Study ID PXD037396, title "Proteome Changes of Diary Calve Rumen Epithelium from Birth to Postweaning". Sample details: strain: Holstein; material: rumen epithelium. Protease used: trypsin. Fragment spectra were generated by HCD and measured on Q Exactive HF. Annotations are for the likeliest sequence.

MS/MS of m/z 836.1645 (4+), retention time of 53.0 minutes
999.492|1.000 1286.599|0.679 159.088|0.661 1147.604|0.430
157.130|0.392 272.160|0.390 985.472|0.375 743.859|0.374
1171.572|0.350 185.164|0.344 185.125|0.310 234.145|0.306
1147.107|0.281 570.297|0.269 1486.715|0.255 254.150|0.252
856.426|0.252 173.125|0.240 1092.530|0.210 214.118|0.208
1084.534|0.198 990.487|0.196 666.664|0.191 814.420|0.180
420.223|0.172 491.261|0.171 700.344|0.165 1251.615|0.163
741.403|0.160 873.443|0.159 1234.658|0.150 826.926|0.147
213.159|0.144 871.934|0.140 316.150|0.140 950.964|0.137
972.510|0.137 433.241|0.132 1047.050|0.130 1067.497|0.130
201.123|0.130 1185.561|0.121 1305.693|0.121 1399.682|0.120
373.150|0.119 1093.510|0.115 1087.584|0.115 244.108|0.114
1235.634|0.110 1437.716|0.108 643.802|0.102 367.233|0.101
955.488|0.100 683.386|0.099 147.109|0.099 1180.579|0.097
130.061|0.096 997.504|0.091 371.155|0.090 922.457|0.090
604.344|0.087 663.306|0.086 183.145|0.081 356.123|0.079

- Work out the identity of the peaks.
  {"b2": 214.118, "int GPIV": 367.233, "int PGTN[Deamidated]": 371.155, "int WGE": 373.150, "y4": 433.241, "y5": 570.297, "b6": 663.306, "y18+++": 666.664, "y6": 683.386, "y14++": 814.420, "b8-NH3": 856.426, "y15++": 871.934, "b8": 873.443, "y16++": 922.457, "y17++": 950.964, "b9-NH3": 955.488, "b9": 972.510, "y18-H2O++": 990.487, "y18++": 999.492, "y9": 1087.584, "y20++": 1092.530, "y21++": 1185.561, "y10": 1234.658, "y11": 1305.693}

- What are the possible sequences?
  * VNYQTGPIVWGEPGTN[Deamidated]GQHAFYQLIHQGTK | very strong